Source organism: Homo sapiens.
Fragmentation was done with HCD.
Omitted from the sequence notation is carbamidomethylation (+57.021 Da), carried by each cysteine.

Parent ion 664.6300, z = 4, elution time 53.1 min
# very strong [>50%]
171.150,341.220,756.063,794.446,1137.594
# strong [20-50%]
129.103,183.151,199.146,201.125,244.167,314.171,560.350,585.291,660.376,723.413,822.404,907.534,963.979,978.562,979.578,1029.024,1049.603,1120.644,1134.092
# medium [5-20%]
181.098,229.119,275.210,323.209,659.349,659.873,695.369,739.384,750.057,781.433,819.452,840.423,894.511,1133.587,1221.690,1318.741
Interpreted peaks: 275.210 y2 +KK, 560.350 y5 +GLD, 723.413 y6 +Y, 794.446 y7 +A, 907.534 y8 +I, 978.562 y9 +A, 1049.603 y10 +A, 1120.644 y11 +A, 1221.690 y12 +T, 1318.741 y13 +P, 659.873 y13++, 781.433 y15++ +NE, 894.511 y17++ +II, 129.103 y1-H2O, 244.167 a3, 660.376 precursor-NH3++++, 341.220 internal IIN
Suggested sequence: ITGLN(deam)VLRIINEPTAAAIAYGLDKK (0.60); or ITGLNVLRIINEPTAAAIAYGLDKK at M+1 (0.20); or ITGLNVLRIIN(deam)EPTAAAIAYGLDKK (0.10)
Protein: Heat shock-related 70 kDa protein 2 (HSPA2, P54652)
Position in protein: 165-189
Species: Homo sapiens
Precursor neutral mass: 2654.491 Da